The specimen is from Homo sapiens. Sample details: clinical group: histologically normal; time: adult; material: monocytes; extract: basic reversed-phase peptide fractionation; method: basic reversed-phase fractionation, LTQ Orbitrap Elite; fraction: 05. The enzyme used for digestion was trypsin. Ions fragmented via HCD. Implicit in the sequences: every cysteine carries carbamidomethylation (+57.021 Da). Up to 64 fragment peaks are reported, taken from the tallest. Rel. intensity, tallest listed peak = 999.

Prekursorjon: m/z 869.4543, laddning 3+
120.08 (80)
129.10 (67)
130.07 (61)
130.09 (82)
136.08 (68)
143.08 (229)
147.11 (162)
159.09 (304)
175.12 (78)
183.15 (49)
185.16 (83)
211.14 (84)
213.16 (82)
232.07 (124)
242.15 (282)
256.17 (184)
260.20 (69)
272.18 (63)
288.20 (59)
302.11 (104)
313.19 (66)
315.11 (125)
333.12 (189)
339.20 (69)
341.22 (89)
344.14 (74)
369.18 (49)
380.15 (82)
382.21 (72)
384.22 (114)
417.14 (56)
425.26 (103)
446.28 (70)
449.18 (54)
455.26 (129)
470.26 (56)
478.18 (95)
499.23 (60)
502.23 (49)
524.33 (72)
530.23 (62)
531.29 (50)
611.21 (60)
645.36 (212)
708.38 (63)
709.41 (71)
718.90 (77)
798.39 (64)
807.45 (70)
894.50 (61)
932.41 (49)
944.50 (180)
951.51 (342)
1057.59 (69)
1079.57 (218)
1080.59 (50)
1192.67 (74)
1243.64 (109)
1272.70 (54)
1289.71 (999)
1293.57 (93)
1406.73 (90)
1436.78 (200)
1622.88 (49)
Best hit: [+43.0058]-VLQASVLDDWFPLQGGQGQVHLR
Certainty: confident, 99%
Mods: carbamylation on the N-terminus
Elemental formula: C117H180N34O34
Bond coverage: 14 of 22
Organism: Homo sapiens
Labelled peaks:
m/z 175.12: y1
m/z 288.20: y2
m/z 425.26: y3
m/z 524.33: y4
m/z 709.41: y6
m/z 894.50: y8
m/z 951.51: y9
m/z 1079.57: y10
m/z 1289.71: y12
m/z 645.36: y12²⁺
m/z 1436.78: y13
m/z 718.90: y13²⁺
m/z 143.08: b1
m/z 256.17: b2
m/z 384.22: b3
m/z 455.26: b4
m/z 183.15: PL-CO internal
m/z 185.16: VL-CO internal
m/z 211.14: PL internal
m/z 213.16: VL internal
m/z 242.15: LQ internal
m/z 302.11: DW internal
m/z 313.19: LQA internal
m/z 339.20: PLQ internal
m/z 344.14: LDD internal
m/z 417.14: DDW internal
m/z 449.18: DWF internal
m/z 530.23: LDDW internal
m/z 120.08: imm F
m/z 159.09: imm W